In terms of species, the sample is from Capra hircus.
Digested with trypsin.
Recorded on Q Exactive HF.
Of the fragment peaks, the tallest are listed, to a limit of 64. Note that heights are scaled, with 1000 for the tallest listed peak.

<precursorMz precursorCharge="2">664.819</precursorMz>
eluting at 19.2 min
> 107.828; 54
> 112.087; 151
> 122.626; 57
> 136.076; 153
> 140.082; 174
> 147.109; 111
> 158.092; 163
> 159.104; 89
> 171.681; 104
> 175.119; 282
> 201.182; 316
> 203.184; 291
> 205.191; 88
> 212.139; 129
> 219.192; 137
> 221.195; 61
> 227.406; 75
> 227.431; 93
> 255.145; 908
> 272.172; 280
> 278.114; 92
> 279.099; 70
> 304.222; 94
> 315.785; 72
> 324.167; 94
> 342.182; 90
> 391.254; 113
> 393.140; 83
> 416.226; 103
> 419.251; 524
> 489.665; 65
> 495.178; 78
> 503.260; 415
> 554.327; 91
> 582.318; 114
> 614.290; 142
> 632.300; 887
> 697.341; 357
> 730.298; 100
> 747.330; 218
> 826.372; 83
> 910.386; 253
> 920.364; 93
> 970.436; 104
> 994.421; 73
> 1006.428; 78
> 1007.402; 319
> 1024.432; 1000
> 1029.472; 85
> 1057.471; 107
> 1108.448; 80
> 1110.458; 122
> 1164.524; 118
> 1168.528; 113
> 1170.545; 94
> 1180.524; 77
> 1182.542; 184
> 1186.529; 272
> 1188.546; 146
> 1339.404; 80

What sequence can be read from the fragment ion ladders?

Taking the precursor at m/z 664.819 with its charge of 2+, we get a neutral mass of 1327.623 Da.

y series, C-terminal end first, starting from the mass of water plus a proton (19.018):
y1 175.119: +156.101 = R
y2 272.172: +97.053 = P
y4 416.226: +144.054 = tentatively G + S, order unknown
y5 503.260: +87.034 = S
y6 632.300: +129.040 = E
y7 747.330: +115.030 = D
y8 910.386: +163.056 = Y
Interval from the last y ion to the full peptide (MH+): 418.24 = N with the terminal +304.21

From a start of one proton (1.007), the b ions read from the N-terminal end:
b1 419.251: +418.244 = N with the terminal +304.21
b2 582.318: +163.067 = Y
b3 697.341: +115.023 = D
b? 970.436: +273.095 = tentatively C(+57.02) + L/I, or S + W, order unknown
b? 1057.471: +87.035 = S
What remains between the final b ion and the whole peptide (MH+, less water)? 253.15 = tentatively P + R, order unknown

Joining the ladders at b 970.436 and y 416.226: 57.02 = G

Result: [iTRAQ8plex]-NYDESGSPR, 1327.631 Da (calculated).

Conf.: 0.99
Fragment matches:
- imm(R-NH3), 112.087
- imm(Y), 136.076
- y1-NH3, 158.092
- y1, 175.119
- y2-NH3, 255.145
- y2, 272.172
- internal YD, 279.099
- y3-NH3, 342.182
- a1, 391.254
- y4, 416.226
- b1, 419.251
- y5, 503.260
- a2, 554.327
- b2, 582.318
- y6-H2O, 614.290
- y6, 632.300
- b3, 697.341
- y7-NH3, 730.298
- y7, 747.330
- y8, 910.386
- b6, 970.436
- a7, 1029.472
- b7, 1057.471